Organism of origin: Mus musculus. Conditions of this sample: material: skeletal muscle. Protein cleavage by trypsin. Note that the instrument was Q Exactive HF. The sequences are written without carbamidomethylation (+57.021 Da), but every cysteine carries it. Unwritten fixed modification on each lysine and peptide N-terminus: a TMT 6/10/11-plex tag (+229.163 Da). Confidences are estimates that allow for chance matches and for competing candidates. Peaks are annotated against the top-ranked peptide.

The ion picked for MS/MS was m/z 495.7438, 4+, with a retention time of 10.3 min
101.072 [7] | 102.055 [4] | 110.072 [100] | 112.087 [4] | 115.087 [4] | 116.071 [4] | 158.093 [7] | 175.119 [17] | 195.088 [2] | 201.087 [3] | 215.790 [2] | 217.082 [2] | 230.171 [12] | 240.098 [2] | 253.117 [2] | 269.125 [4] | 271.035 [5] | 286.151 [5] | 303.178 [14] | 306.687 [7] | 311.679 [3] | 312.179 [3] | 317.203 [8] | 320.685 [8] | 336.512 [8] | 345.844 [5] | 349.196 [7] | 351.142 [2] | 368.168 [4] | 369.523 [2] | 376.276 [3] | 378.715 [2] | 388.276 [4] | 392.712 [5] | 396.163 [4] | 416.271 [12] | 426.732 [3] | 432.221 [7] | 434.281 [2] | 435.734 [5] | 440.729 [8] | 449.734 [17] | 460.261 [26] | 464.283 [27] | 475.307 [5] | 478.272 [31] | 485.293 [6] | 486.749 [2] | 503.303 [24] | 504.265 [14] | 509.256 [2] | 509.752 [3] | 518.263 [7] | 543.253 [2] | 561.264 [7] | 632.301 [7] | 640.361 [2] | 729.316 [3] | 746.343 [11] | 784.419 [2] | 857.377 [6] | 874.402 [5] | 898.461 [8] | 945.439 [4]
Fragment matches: 175.12 [y1 +R] | 303.18 [y2 +Q] | 432.22 [y3 +E] | 561.26 [y4 +E] | 632.30 [y5 +A] | 746.34 [y6 +N] | 874.40 [y7 +Q] | 945.44 [y8 +A] | 317.20 [b1 +S] | 416.27 [b2 +V] | 503.30 [b3 +S] | 640.36 [b4 +H] | 320.69 [b4^2] | 349.20 [b5^2 +G] | 784.42 [b6 +S] | 392.71 [b6^2] | 898.46 [b7 +N] | 449.73 [b7^2] | 518.26 [b8^2 +H] | 345.84 [b8^3] | 369.52 [b9^3 +A] | 158.09 [y1-17] | 286.15 [y2-17] | 543.25 [y4-18] | 729.32 [y6-17] | 857.38 [y7-17] | 485.29 [b3-18] | 311.68 [b4-18^2] | 440.73 [b7-18^2] | 509.26 [b8-18^2] | 509.75 [b8-17^2] | 388.28 [a2] | 475.31 [a3] | 195.09 [internal HG] | 201.09 [internal AE] | 396.16 [internal HGSN] | 101.07 [imm Q] | 102.06 [imm E] | 110.07 [imm H] | 112.09 [imm R-17] | 230.17 [whole tag]
Ranking:
1. SVSHGSNHAQNAEEQR (confidence 99%)
Molecular formula: C76[13C]4H127N28[15N]O30
Calculated mass: 1978.9408 Da
Mass error: +2.7 ppm
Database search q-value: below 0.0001